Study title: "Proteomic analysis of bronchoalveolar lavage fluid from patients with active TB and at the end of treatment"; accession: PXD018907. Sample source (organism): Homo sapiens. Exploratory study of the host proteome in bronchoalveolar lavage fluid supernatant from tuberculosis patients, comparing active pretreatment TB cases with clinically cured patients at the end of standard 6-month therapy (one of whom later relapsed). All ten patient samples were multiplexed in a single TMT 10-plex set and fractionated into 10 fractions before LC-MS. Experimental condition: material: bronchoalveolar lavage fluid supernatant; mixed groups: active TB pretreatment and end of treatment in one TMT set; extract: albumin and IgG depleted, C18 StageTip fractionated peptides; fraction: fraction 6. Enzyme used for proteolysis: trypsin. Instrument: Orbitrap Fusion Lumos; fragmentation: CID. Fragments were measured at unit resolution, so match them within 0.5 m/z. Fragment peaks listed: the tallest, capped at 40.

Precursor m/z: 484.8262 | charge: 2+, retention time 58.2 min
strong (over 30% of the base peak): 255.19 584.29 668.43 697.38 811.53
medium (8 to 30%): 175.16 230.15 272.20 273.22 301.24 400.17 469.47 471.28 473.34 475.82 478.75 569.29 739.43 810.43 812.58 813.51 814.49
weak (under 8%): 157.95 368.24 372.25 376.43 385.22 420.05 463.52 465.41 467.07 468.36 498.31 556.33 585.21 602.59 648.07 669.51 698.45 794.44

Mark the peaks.
697.38 = b5, 584.29 = b4, 668.43 = y6, 255.19 = y2-NH3, 569.29 = y5, 471.28 = b3, 301.24 = b1, 475.82 = prec-H2O++, 272.20 = y2, 400.17 = b2, 175.16 = y1, 498.31 = y4, 794.44 = b6, 698.45 = b5 13C, 556.33 = a4, 585.21 = b4 13C, 372.25 = a2, 385.22 = y3, 157.95 = y1-NH3, 368.24 = y3-NH3

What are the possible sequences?
(tmt)-AVAIIPR (very high)

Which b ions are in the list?
b1, b2, b3, b4, b5 and b6.

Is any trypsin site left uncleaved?
It has none.

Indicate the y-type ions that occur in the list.
y1, y2, y3, y4, y5 and y6.